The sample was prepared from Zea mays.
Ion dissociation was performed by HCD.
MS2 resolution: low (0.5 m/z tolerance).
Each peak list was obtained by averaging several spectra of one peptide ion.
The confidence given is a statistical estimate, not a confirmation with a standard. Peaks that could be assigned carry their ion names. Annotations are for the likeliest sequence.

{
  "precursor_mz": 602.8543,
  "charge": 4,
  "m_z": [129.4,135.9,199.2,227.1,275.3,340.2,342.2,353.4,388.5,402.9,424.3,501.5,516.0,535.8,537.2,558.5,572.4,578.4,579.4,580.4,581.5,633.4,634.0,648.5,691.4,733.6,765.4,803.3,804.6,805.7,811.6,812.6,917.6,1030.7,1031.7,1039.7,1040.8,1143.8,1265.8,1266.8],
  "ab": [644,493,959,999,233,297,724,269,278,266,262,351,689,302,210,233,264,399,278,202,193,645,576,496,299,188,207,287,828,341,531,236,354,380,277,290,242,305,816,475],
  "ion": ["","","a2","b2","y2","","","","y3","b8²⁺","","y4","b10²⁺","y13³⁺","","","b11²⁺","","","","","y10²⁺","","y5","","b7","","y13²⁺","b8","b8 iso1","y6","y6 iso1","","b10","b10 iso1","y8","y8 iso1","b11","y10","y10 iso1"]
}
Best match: ILKAHGLAPEIPEDLYFLIKK
Confidence: 99%
Other contenders: none
Molecular formula: C116H186N26O29 | Theoretical neutral mass: 2407.3879 Da | Bonds covered: 11 of 20 | From protein: Small ribosomal subunit protein uS15 (RPS13, Q05761) | Residues: 74-94 | Residues whose order the peaks leave open: K3-L7, P9-E10, P12-E13, D14-L15